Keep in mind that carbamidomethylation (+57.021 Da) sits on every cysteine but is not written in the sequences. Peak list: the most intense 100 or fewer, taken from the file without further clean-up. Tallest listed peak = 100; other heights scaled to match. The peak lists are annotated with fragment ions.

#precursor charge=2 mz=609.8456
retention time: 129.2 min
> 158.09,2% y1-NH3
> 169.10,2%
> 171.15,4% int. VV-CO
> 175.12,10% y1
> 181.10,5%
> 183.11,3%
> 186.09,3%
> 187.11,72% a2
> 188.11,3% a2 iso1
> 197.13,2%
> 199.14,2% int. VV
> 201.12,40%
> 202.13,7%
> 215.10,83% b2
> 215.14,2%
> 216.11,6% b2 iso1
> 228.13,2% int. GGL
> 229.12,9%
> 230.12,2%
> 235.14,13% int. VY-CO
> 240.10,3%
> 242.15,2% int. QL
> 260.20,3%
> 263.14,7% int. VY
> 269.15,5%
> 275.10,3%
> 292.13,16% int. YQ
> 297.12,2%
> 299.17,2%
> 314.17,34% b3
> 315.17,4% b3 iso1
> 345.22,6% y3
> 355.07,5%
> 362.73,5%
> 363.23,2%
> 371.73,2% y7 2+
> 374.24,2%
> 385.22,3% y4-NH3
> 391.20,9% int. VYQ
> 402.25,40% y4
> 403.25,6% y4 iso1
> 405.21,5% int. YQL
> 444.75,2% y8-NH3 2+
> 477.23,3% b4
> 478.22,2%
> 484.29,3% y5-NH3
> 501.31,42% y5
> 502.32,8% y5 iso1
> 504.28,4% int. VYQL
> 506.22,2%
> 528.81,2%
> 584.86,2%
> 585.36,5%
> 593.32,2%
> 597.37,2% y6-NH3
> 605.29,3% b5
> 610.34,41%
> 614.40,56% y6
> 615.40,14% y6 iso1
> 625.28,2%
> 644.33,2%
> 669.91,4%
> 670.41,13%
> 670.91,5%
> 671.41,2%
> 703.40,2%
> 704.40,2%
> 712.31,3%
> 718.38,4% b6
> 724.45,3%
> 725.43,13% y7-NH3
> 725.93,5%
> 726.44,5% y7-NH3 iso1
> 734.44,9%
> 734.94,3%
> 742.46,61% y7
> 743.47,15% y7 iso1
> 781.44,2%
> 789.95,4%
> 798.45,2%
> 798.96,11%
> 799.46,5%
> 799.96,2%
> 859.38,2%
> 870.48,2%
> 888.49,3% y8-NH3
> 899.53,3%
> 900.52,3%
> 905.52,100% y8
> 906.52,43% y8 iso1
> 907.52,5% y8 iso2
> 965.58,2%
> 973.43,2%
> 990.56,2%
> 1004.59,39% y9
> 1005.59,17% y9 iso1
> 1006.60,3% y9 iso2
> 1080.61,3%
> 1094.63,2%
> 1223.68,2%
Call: DVVYQLVGGLR
Confidence: 99%
Modified residues: none; Molecular formula: C55H91N15O16; Calculated monoisotopic mass: 1217.6768 Da; Matched intensity: 74%; Taxon: Aquifex aeolicus; Termini: one end was not made by the enzyme; Residues whose order the peaks leave open: D1-V2, G9-L10

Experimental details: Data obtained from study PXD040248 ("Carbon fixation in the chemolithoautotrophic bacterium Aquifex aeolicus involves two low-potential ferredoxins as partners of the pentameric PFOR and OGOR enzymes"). This sample is of Aquifex aeolicus origin. The sample: strain: VF5; material: cells; medium: SME mineral medium with thiosulfate under H2/CO2; time: late exponential phase; extract: total protein extract (5% SDS), S-Trap digestion. Digestion: trypsin. Mass spectrometer: Q Exactive. Fragmentation method: HCD.